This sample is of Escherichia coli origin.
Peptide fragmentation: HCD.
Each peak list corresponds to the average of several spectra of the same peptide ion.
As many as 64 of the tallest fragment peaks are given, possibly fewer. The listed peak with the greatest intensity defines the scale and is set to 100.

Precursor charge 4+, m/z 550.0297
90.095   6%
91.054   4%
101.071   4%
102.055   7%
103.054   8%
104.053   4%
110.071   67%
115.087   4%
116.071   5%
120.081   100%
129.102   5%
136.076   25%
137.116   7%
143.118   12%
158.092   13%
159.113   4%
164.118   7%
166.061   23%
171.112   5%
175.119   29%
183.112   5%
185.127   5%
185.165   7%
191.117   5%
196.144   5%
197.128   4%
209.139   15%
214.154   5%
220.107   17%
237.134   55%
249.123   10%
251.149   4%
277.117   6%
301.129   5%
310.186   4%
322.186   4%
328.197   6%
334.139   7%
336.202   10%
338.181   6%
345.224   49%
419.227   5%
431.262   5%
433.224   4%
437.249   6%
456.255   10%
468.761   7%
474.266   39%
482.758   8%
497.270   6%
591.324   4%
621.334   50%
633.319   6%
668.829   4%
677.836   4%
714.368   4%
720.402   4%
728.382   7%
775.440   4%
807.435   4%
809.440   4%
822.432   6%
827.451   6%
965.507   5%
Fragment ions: 120.081 (imm(F)), 110.071 (imm(H)), 237.134 (b2), 621.334 (y5), 345.224 (y3), 474.266 (y4), 175.119 (y1), 136.076 (imm(Y)), 209.139 (a2), 158.092 (y1-NH3), 143.118 (int(GI-CO)), 456.255 (y4-H2O), 336.202 (b3), 249.123 (int(FE-CO)), 334.139 (int(FEG)), 102.055 (imm(E)), 277.117 (int(FE)), 328.197 (y3-NH3), 633.319 (y11^2), 185.127 (int(AL)), 171.112 (int(GI)), 965.507 (y9), 301.129 (int(HY)), 251.149 (int(LH)), 807.435 (y7), 720.402 (y6), 104.053 (imm(M)), 322.186 (int(ALH))
Ranking:
1. VHVMSH[Carbamidomethyl]ALHYGTSVFEGIR 0.45
2. VHVM[Carbamidomethyl]SHALHYGTSVFEGIR 0.45
3. VHVMSHALH[Carbamidomethyl]YGTSVFEGIR 0.10
From protein: Branched-chain-amino-acid aminotransferase (ilvE, P0AB80); Organism: Escherichia coli